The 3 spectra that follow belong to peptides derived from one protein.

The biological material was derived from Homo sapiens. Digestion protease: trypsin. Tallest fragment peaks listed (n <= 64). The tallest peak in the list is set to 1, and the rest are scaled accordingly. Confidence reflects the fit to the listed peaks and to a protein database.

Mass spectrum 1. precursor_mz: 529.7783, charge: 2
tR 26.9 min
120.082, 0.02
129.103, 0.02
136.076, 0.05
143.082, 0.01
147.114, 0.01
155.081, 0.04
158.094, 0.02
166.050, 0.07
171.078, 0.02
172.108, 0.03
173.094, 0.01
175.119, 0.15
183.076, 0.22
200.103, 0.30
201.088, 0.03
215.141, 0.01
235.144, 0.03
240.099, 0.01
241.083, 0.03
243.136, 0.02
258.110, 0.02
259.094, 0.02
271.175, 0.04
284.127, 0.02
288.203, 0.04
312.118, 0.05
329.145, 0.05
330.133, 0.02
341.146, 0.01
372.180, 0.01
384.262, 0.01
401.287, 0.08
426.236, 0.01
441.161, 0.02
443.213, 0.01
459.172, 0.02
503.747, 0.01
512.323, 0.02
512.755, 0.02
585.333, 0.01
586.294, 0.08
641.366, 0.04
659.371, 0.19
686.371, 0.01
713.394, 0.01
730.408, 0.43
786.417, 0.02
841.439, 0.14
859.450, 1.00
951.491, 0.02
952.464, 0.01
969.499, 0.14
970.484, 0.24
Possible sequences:
1. AQEAEQ[+0.9840]LLR [very high, 98%]
Peaks accounted for: 158.094 is y1-NH3 | 172.108 is a2 | 173.094 is EA-CO internal | 175.119 is y1 | 183.076 is b2-NH3 | 200.103 is b2 | 201.088 is EA internal | 215.141 is Q[+0.9840]L-CO internal | 240.099 is QE-H2O internal | 241.083 is EQ[+0.9840]-H2O internal | 243.136 is Q[+0.9840]L internal | 258.110 is QE internal | 259.094 is EQ[+0.9840] internal | 271.175 is y2-NH3 | 288.203 is y2 | 312.118 is b3-NH3 | 329.145 is b3 | 384.262 is y3-NH3 | 401.287 is y3 | 443.213 is AEQ[+0.9840]L internal | 459.172 is EAEQ[+0.9840] internal | 641.366 is y5-H2O | 659.371 is y5 | 730.408 is y6 | 841.439 is y7-H2O | 859.450 is y7 | 969.499 is y8-H2O | 970.484 is y8-NH3

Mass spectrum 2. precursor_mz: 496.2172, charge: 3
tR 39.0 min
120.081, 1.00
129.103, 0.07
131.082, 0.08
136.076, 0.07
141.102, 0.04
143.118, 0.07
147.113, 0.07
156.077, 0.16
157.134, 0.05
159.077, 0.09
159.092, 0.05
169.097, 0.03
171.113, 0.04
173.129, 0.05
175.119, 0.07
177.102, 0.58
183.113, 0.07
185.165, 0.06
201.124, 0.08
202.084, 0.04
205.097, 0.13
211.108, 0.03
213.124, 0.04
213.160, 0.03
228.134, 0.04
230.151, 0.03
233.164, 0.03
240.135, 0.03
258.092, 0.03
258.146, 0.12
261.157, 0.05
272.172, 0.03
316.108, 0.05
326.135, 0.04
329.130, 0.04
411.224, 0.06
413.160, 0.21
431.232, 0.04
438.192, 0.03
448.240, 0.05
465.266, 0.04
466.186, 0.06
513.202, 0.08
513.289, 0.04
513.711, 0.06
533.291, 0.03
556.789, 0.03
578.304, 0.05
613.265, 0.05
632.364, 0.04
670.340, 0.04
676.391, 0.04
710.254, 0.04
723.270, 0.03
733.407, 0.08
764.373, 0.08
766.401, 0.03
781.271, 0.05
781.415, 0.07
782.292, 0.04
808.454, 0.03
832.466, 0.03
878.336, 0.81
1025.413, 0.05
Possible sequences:
1. GFSGIFPAC[+57.0215]HPC[+57.0215]H [very high, 99%]
Peaks accounted for: 120.081 is imm(F) | 141.102 is PA-CO internal | 143.118 is GI-CO internal | 156.077 is y1 | 169.097 is PA internal | 171.113 is GI internal | 177.102 is a2 | 205.097 is b2 | 240.135 is SGI-H2O internal | 258.092 is PC[+57.0215] internal | 258.146 is SGI internal | 316.108 is y2 | 329.130 is PAC[+57.0215] internal | 413.160 is y3 | 466.186 is PAC[+57.0215]H internal | 513.202 is y8++ | 710.254 is y5 | 723.270 is PAC[+57.0215]HPC[+57.0215] internal | 878.336 is y7 | 1025.413 is y8

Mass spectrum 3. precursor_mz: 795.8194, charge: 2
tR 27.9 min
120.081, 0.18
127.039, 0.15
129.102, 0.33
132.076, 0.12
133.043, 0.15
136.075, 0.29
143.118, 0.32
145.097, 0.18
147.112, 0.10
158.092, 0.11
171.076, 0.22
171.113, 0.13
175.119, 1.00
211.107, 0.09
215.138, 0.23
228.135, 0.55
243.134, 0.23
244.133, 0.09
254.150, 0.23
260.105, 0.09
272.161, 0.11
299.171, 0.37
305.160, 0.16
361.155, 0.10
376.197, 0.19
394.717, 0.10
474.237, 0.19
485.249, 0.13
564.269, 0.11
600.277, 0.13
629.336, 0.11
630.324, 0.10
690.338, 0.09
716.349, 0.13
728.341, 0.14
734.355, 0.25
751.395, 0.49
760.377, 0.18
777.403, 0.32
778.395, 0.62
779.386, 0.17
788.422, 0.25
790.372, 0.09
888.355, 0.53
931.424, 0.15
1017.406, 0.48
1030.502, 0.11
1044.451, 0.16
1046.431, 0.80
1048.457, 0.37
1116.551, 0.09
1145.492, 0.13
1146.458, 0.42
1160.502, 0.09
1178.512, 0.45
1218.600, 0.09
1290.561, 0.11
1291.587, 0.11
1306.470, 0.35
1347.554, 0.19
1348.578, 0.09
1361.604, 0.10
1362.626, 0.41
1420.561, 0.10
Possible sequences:
1. GLNC[+57.0215]EQ[+0.9840]C[+57.0215]QDFYR [very high, 99%]
Peaks accounted for: 120.081 is imm(F) | 133.043 is imm(C(cam)) | 136.075 is imm(Y) | 143.118 is a2 | 158.092 is y1-NH3 | 171.113 is b2 | 175.119 is y1 | 485.249 is y3 | 600.277 is y4 | 728.341 is y5 | 888.355 is y6 | 1017.406 is y7 | 1146.458 is y8 | 1306.470 is y9

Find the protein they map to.
Laminin subunit beta-2 (LAMB2, P55268).